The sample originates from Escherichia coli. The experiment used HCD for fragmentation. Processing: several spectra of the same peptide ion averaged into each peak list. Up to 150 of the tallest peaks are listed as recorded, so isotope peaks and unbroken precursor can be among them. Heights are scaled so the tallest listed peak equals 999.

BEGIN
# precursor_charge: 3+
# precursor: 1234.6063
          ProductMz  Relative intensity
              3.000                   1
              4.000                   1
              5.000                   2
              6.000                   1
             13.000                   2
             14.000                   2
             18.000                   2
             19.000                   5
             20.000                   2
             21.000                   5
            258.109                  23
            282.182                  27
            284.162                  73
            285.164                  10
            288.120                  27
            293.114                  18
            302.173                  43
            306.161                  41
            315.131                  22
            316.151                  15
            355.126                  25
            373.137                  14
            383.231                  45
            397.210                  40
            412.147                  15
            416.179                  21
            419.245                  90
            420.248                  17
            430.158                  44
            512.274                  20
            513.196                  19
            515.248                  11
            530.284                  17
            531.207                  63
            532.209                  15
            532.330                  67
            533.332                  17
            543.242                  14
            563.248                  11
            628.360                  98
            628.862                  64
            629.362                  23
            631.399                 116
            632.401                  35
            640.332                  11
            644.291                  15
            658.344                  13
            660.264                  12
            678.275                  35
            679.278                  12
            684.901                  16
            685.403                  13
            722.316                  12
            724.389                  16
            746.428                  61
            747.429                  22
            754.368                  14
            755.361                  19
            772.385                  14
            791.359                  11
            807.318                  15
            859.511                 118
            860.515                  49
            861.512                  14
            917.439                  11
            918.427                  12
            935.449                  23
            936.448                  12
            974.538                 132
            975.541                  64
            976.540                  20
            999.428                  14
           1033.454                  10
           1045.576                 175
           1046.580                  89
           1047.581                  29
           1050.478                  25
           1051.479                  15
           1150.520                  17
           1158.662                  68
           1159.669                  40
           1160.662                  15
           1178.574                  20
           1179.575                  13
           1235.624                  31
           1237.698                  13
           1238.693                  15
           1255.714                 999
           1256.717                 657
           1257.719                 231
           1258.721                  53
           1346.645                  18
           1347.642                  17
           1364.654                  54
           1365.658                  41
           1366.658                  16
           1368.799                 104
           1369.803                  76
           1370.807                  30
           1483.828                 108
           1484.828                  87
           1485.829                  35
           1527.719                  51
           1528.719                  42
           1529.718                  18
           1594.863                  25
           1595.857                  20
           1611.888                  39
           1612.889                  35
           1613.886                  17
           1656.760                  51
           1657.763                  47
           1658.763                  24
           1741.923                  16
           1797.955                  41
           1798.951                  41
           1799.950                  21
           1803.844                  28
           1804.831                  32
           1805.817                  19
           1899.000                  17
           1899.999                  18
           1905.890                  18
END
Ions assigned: 306.161 = y_2 +MR, 419.245 = y_3 +L, 532.330 = y_4 +I, 631.399 = y_5 +V, 746.428 = y_6 +D, 859.511 = y_7 +L, 974.538 = y_8 +D, 1045.576 = y_9 +A, 1158.662 = y_10 +L, 1255.714 = y_11 +P, 628.360 = y_11^2, 1368.799 = y_12 +L, 684.901 = y_12^2, 1483.828 = y_13 +D, 1611.888 = y_14 +Q, 1797.955 = y_16 +GE, 1899.000 = y_17 +T, 302.173 = b_3 +TLS, 530.284 = b_5 +VE, 658.344 = b_6 +Q, 772.385 = b_7 +N, 935.449 = b_8 +Y, 1050.478 = b_9 +D, 1178.574 = b_10 +K, 1364.654 = b_11 +W, 1527.719 = b_12 +Y, 1656.760 = b_13 +E, 1803.844 = b_14 +F, 1237.698 = y_11-18, 1238.693 = y_11-17, 1594.863 = y_14-17, 284.162 = b_3-18, 383.231 = b_4-18, 512.274 = b_5-18, 640.332 = b_6-18, 755.361 = b_7-17, 917.439 = b_8-18, 918.427 = b_8-17, 1033.454 = b_9-17, 1346.645 = b_11-18, 258.109 = EQ internal, 282.182 = PLA internal, 288.120 = TGE internal, 293.114 = YE internal, 315.131 = GEQ internal, 316.151 = SVE internal, 355.126 = EQD-18 internal, 373.137 = EQD internal, 397.210 = PLAD internal, 416.179 = TGEQ internal, 430.158 = GEQD internal, 285.164 = b_3-18+i, 420.248 = y_3+i, 533.332 = y_4+i, 628.862 = y_11^2+i, 629.362 = y_11^2+2i, 632.401 = y_5+i, 685.403 = y_12^2+i, 747.429 = y_6+i, 860.515 = y_7+i, 861.512 = y_7+2i, 936.448 = b_8+i, 975.541 = y_8+i, 976.540 = y_8+2i, 1046.580 = y_9+i, 1047.581 = y_9+2i, 1051.479 = b_9+i, 1159.669 = y_10+i, 1160.662 = y_10+2i, 1179.575 = b_10+i, 1256.717 = y_11+i, 1257.719 = y_11+2i, 1258.721 = y_11+3i, 1347.642 = b_11-18+i, 1365.658 = b_11+i, 1366.658 = b_11+2i, 1369.803 = y_12+i, 1370.807 = y_12+2i, 1484.828 = y_13+i, 1485.829 = y_13+2i, 1528.719 = b_12+i, 1529.718 = b_12+2i, 1595.857 = y_14-17+i, 1612.889 = y_14+i, 1613.886 = y_14+2i, 1657.763 = b_13+i, 1658.763 = b_13+2i, 1798.951 = y_16+i, 1799.950 = y_16+2i, 1804.831 = b_14+i, 1805.817 = b_14+2i, 1899.999 = y_17+i
Interpretation: TLSVEQNYDKWYEFTGEQDLPLADLDVILMR
Match confidence: confident
Chemical formula: C167H253N39O54S
Theoretical neutral mass: 3700.7971 Da
Matched intensity: 93%
Bond coverage: 25 of 30